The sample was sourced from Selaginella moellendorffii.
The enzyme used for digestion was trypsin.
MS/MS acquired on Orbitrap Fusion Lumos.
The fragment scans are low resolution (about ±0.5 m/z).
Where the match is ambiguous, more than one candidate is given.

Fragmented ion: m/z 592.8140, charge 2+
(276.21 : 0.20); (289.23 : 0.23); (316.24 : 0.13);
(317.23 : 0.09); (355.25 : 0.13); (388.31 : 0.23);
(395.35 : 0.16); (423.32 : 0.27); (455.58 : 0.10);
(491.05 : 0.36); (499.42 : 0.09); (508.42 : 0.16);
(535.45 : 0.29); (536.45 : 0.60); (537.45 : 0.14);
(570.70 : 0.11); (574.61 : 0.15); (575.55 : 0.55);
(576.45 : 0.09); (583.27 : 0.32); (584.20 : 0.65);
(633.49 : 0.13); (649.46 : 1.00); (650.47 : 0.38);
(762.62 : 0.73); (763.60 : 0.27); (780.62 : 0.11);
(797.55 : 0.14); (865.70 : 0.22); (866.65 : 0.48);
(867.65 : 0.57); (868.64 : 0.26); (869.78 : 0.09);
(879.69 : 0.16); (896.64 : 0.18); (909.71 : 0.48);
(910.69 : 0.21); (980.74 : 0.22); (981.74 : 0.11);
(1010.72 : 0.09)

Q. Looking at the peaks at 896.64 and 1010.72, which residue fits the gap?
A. A difference of 114.08 is observed; it matches asparagine (N), residue mass 114.04.

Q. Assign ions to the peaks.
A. y2 (289.23), y3 (388.31), y4 (535.45), y5 (649.46), y6 (762.62), y7 (909.71), y7^2 (455.58), y8 (980.74), y8^2 (491.05), b3 (276.21), b4 (423.32), b5 (536.45), b7 (797.55), b8 (896.64), b9 (1010.72), b6-NH3 (633.49), a4 (395.35), a5 (508.42), precursor-H2O^2 (584.20), b5+i (537.45), y6+i (763.60), y7+i (910.69), y8+i (981.74)

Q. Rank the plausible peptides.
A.
* GFAFINFVNR, confident, 99%

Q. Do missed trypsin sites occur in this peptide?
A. Zero.

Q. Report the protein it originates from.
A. Eukaryotic translation initiation factor 3 subunit G (SELMODRAFT_269321, D8SWT6), residues 248 to 257.